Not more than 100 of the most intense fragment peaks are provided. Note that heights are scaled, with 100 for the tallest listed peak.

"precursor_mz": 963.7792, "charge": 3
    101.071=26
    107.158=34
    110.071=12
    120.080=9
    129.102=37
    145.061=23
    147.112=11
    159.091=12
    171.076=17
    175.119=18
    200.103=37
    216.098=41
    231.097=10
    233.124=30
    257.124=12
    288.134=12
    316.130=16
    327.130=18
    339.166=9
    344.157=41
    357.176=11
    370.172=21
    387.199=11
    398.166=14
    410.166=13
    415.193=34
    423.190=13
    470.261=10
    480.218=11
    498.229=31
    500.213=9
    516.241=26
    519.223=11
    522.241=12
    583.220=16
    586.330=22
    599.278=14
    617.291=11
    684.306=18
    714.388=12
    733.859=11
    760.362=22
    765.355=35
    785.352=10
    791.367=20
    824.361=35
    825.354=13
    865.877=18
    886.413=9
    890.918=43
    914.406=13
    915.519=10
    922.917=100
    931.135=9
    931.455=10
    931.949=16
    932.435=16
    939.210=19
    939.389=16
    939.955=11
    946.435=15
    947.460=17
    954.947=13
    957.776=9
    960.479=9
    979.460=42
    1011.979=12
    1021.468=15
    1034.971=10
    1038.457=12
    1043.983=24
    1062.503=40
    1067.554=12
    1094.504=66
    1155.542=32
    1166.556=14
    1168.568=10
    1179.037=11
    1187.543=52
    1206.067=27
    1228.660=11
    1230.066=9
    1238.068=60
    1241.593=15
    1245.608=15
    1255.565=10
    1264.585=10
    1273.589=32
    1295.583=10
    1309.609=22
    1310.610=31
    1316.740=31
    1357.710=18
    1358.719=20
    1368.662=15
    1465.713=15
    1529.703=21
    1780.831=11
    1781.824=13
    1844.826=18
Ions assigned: [(922.917, "y15^2"), (1094.504, "y18^2"), (1238.068, "y20^2"), (1187.543, "y19^2"), (890.918, "y15-CH4SO^2"), (979.460, "y16^2"), (344.157, "b4"), (216.098, "b3"), (1062.503, "y18-CH4SO^2"), (200.103, "AQ internal"), (129.102, "y1-H2O"), (824.361, "y7"), (765.355, "y13^2"), (415.193, "b5"), (1155.542, "y19-CH4SO^2"), (1273.589, "y21^2"), (498.229, "b6-H2O"), (1206.067, "y20-CH4SO^2"), (101.071, "imm. Q"), (516.241, "b6"), (1043.983, "y17^2"), (145.061, "b2"), (760.362, "y7-CH4SO"), (1529.703, "y13"), (1844.826, "y15"), (865.877, "y14-NH3^2"), (327.130, "b4-NH3"), (684.306, "b7-H2O"), (947.460, "y16-CH4SO^2"), (583.220, "y4"), (316.130, "PW[Dioxidation] internal"), (939.389, "y8"), (1465.713, "y13-CH4SO"), (1241.593, "y21-CH4SO^2"), (1368.662, "y12-CH4SO"), (398.166, "b5-NH3"), (1166.556, "y10"), (1781.824, "y15-CH4SO M+1"), (914.406, "b9-H2O"), (423.190, "y3"), (159.091, "imm. W"), (1038.457, "y9"), (1011.979, "y17-CH4SO^2"), (110.071, "imm. H"), (288.134, "TW internal"), (257.124, "GAQ internal"), (1179.037, "y19-NH3^2"), (147.112, "y1"), (387.199, "a5"), (519.223, "y4-CH4SO"), (1780.831, "y15-CH4SO"), (357.176, "DGAL internal"), (785.352, "b8-H2O"), (1264.585, "y21-H2O^2"), (1295.583, "y11"), (231.097, "TE internal"), (1034.971, "y17-H2O^2"), (957.776, "precursor-H2O^3")]
Proposed peptide: SGAQATWTELPW[Dioxidation]PHEKVDGALC[Carbamidomethyl]M[Oxidation]EK (90%)
Molecular formula: C125H189N33O42S2 | Matched intensity: 68% | Source protein: Hemopexin (HPX, P02790) | Position in protein: 387-411 | Species: Homo sapiens | Measured neutral mass: 2888.316 Da | Residues whose order the peaks leave open: S1-G2, P11-W12, P13-H14, G19-L21, M23-E24

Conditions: The sample originates from Homo sapiens. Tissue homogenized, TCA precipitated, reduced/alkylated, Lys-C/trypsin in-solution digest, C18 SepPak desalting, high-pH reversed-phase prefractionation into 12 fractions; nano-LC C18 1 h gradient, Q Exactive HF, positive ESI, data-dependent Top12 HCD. Experimental condition: material: right atrium biopsy; clinical group: mitral valve regurgitation; fraction: 10. The digesting enzyme was trypsin. The fragmentation method was HCD.